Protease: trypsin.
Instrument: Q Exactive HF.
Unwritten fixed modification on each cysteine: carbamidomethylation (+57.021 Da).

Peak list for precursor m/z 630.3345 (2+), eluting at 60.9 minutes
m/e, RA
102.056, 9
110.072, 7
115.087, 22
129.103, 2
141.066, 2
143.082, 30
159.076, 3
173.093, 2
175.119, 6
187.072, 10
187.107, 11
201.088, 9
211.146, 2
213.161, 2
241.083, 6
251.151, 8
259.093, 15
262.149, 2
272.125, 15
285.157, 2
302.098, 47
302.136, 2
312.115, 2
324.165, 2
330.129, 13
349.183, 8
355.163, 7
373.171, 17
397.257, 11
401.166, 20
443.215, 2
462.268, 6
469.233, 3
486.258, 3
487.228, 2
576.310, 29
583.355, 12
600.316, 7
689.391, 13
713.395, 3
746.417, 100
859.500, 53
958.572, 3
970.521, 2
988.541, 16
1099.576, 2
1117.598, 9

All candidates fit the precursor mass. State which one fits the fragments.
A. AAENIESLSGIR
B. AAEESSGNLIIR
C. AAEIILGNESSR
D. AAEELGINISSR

Choice D, AAEELGINISSR. Matching b and y ions: 5 for A, 7 for B, 7 for C and 13 for D.

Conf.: 99%
Labelled peaks: 102.056 [imm. E], 115.087 [a2], 143.082 [b2], 173.093 [int AE-CO], 175.119 [y1], 201.088 [int AE], 241.083 [int EE-H2O], 259.093 [int EE], 262.149 [y2], 272.125 [b3], 285.157 [int GIN], 330.129 [int AEE], 349.183 [y3], 373.171 [a4], 401.166 [b4], 443.215 [int AEEL], 462.268 [y4], 486.258 [y9-NH3^2], 576.310 [y5], 689.391 [y6], 746.417 [y7], 859.500 [y8], 970.521 [y9-H2O], 988.541 [y9], 1099.576 [y10-H2O], 1117.598 [y10]
Likely interfering peptide: ADDVLYSVHLK (2+, m/z 630.33): 187.072 [b2], 302.098 [b3], 397.257 [y3], 583.355 [y5], 958.572 [y8]